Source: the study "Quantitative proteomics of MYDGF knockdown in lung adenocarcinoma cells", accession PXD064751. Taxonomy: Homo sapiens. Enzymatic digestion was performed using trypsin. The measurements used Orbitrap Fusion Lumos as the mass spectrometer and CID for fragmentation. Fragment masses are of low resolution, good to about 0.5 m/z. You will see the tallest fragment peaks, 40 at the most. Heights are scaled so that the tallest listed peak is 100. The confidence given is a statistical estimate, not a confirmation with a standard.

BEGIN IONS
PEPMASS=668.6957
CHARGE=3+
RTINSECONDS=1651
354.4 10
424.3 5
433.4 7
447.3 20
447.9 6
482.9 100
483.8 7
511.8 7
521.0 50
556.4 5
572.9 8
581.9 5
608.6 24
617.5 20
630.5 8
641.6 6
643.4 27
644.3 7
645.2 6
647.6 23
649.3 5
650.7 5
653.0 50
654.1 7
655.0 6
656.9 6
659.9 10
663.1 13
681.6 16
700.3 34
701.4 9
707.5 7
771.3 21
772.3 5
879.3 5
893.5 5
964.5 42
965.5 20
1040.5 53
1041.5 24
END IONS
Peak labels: 354.4: b4^2; 447.3: b5^2; 482.9: b6^2; 511.8: y12-H2O^2; 521.0: y12^2; 556.4: y13^2; 581.9: b8^2; 608.6: b9-H2O^2; 617.5: b9^2; 643.4: y7; 644.3: y7 M+1; 649.3: y14^2; 653.0: b10^2; 681.6: b11^2; 700.3: y8; 701.4: y8 M+1; 707.5: b4; 771.3: y9; 772.3: y9 M+1; 893.5: b5; 964.5: b6; 965.5: b6 M+1; 1040.5: y12; 1041.5: y12 M+1
Leading candidate: [TMT6plex]-LHVQWAPTAAGPGGGAER
Match confidence: 90%
Alternative assignments: n/a
Theoretical neutral mass: 2003.0540 Da
Precursor mass error: +5.6 ppm
Intensity explained: 82%
Bonds covered: 7 of 17
Protein match: Peroxisomal leader peptide-processing protease (TYSND1, Q2T9J0)